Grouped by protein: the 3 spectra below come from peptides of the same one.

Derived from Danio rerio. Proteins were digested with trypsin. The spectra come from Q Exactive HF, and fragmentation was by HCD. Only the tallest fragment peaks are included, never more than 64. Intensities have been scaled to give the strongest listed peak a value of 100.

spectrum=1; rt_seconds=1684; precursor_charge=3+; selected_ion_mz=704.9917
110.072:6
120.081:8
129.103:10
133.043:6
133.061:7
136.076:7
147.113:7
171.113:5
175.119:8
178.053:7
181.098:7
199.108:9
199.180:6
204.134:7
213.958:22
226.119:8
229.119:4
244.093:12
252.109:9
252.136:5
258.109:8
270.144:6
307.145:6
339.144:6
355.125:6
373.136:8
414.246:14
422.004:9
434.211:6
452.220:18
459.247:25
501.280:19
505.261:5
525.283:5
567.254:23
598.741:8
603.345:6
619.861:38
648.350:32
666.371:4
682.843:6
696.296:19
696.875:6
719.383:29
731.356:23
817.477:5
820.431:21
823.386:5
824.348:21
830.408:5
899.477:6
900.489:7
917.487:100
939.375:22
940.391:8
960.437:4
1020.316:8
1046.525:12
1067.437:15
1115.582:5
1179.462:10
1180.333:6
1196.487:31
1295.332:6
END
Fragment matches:
immonium H	110.072
immonium F	120.081
internal-PT-CO	171.113
y1	175.119
internal-PT-H2O	181.098
internal-PT	199.108
internal-ID	229.119
internal-QD	244.093
b2	252.109
internal-PTA-H2O	252.136
internal-EQ	258.109
internal-PTA	270.144
b3	339.144
internal-DEQ-H2O	355.125
internal-DEQ	373.136
y4	414.246
b4-H2O	434.211
b4	452.220
y9++	459.247
y5	501.280
b5	567.254
b10++	598.741
y6	648.350
b6	696.296
y7	719.383
y8	820.431
b7	824.348
y9-H2O	899.477
y9	917.487
b8	939.375
y10	1046.525
b9	1067.437
b10-NH3	1179.462
b10	1196.487
What it could be:
1) HNSIDEQDQEPTAFSPAAR - 99%

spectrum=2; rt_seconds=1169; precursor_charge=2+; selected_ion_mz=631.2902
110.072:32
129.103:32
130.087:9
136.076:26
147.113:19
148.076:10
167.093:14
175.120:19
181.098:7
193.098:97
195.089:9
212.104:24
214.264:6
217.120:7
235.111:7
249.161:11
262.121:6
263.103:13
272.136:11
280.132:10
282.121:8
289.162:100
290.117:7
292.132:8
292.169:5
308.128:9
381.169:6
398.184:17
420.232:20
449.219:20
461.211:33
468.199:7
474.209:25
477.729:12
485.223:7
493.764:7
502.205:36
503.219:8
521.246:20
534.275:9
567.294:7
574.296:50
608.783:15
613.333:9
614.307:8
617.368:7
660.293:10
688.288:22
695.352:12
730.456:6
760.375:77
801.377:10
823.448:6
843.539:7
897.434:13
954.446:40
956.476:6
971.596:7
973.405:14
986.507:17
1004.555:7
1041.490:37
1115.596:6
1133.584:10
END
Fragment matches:
immonium H	110.072
immonium Y	136.076
internal-GH-CO	167.093
y1	175.120
a1	193.098
internal-GH	195.089
y2-NH3	272.136
a2	280.132
internal-SGH	282.121
y2	289.162
b2-H2O	290.117
b2	308.128
internal-GHW	381.169
y7++	449.219
y4	461.211
internal-SGHW	468.199
a4	474.209
y8++	477.729
b4	502.205
y9++	521.246
y5	574.296
a5	660.293
b5	688.288
y6	760.375
b6	801.377
y7	897.434
y8	954.446
b8	973.405
y9	1041.490
What it could be:
1) (cam)-YSGHWLGDNR - 90%

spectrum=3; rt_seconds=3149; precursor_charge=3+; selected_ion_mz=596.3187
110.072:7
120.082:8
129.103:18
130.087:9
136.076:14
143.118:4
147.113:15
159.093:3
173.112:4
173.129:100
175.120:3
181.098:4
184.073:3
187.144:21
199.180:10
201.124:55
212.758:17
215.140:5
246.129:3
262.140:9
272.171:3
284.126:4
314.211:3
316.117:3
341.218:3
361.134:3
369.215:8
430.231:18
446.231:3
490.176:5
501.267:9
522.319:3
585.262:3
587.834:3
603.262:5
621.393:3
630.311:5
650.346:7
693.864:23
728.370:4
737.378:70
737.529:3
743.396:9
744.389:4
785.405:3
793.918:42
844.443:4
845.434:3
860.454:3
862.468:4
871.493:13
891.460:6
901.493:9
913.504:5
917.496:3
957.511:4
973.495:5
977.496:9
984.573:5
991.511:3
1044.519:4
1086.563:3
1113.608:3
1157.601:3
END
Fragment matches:
y1-H2O	129.103
y1-NH3	130.087
y1	147.113
a2	173.129
b2	201.124
y2	262.140
internal-PAD	284.126
b3	314.211
internal-GEE	316.117
internal-SSGE	361.134
y4	430.231
y5	501.267
y6	630.311
y12++	650.346
y13++	693.864
y14-H2O++	728.370
y14++	737.378
y7	743.396
y15-NH3++	785.405
y15++	793.918
y8	871.493
y9	984.573
y10	1113.608
What it could be:
1) SLISSGEEIKLEAPADK - 99%

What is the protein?
Lysosomal alpha-glucosidase isoform X1 (gaa2, A0A8M3AXU8).

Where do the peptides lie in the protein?
YSGHWLGDNR (641-650), HNSIDEQDQEPTAFSPAAR (706-724), SLISSGEEIKLEAPADK (812-828).

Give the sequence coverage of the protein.
A total of 46 of 966 residues (5%).